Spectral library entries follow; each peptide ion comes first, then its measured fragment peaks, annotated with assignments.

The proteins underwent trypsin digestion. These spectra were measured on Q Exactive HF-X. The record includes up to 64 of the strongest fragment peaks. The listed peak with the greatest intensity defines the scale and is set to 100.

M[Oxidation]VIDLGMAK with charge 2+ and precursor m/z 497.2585
104.053	8	imm M
110.070	5	?
110.096	6	?
115.049	4	?
120.080	13	?
127.086	9	?
129.101	25	y1-H2O
130.031	5	?
130.085	15	y1-NH3
134.992	4	?
136.075	17	?
138.090	5	?
143.116	4	?
147.112	23	y1
148.041	4	?
155.117	44	?
158.091	4	?
168.998	4	?
173.127	4	?
175.118	16	?
183.111	4	b2-CH4SO
200.138	7	y2-H2O
201.122	5	y2-NH3
207.112	12	?
218.148	21	y2
219.115	100	a2
229.116	5	int ID
247.110	17	b2
249.157	4	?
255.144	10	?
268.165	4	?
268.200	6	?
272.169	7	?
286.137	14	int DLG
296.194	6	b3-CH4SO
302.151	5	int LGM
349.190	9	y3
360.194	9	b3
399.222	4	int IDLG
406.210	26	y4
417.178	8	int DLGM
428.730	5	?
454.263	4	?
465.257	16	precursor-CH4SO++
472.285	9	?
474.296	4	?
488.212	8	?
508.268	4	?
516.288	4	?
519.293	35	y5
530.262	4	?
581.325	5	b6-CH4SO
608.334	5	?
616.305	5	y6-H2O
634.318	39	y6
646.352	8	?
672.397	6	?
687.376	5	?
712.368	4	b7-CH4SO
747.402	45	y7
757.377	5	?
759.429	5	?
846.467	8	y8
856.454	20	?
Reliability: 99%

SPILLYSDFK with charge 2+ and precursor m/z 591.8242
102.055	10	?
103.039	8	?
110.071	10	?
110.581	34	?
114.091	13	?
120.080	49	imm F
129.102	48	y1-H2O
130.086	15	y1-NH3
132.101	14	?
132.593	12	?
133.085	20	?
136.075	33	imm Y
143.118	7	?
147.112	31	y1
157.096	88	a2
173.128	8	?
175.118	20	?
176.128	30	?
183.148	46	int PI-CO
185.091	90	b2
186.123	8	?
194.138	9	?
199.179	25	int IL-CO
201.123	9	?
210.337	11	?
211.143	35	int PI
214.118	7	?
215.138	16	?
227.174	31	int IL
229.117	7	?
233.164	11	?
239.094	8	?
249.159	8	?
261.157	10	?
263.138	10	?
276.170	8	y2-H2O
277.154	10	y2-NH3
280.165	22	b3-H2O
294.180	86	y2
298.175	78	b3
318.178	7	?
324.228	16	int PIL
355.068	11	?
361.186	8	?
366.128	18	int YSD
383.263	14	a4
409.209	21	y3
411.261	28	b4
479.212	11	y4-NH3
496.238	37	y4
524.342	8	b5
548.307	8	y9++
574.293	11	?
659.301	62	y5
772.384	83	y6
855.521	9	?
885.468	100	y7
899.565	22	?
900.555	11	?
942.574	14	?
943.585	27	?
987.607	23	?
998.547	35	y8
1031.636	17	?
Reliability: 99%

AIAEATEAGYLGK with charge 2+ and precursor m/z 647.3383
102.055	6	imm E
110.071	30	?
120.080	9	?
127.085	3	?
129.102	24	y1-H2O
130.086	9	y1-NH3
136.075	13	imm Y
147.112	17	y1
155.080	5	int AT-H2O
157.133	100	a2
173.091	16	int AT
173.127	5	?
175.118	13	?
183.112	4	?
185.127	54	b2
187.106	11	y2-NH3
195.111	4	?
201.086	25	int AE
201.122	9	?
204.133	20	y2
209.969	11	?
211.143	5	?
215.101	6	?
215.138	4	?
216.112	3	?
223.106	3	?
226.117	5	?
229.116	4	?
231.095	3	int TE
235.117	11	?
244.106	3	?
246.180	4	?
256.164	16	b3
261.155	4	?
272.123	12	int AEA
284.124	5	?
292.128	3	int AGY
317.215	14	y3
343.160	5	?
355.158	5	?
357.213	3	a4
385.204	3	b4
480.283	9	y4
493.258	8	?
534.260	3	?
537.299	16	y5
591.318	6	?
600.754	4	?
608.337	18	y6
630.269	4	?
660.290	5	?
660.786	7	?
669.297	3	?
725.832	4	?
737.378	12	y7
792.393	4	?
838.425	21	y8
891.437	4	?
907.413	3	?
909.462	26	y9
1020.491	5	y10-H2O
1038.506	13	y10
1051.474	4	?
1109.540	28	y11
Reliability: 99%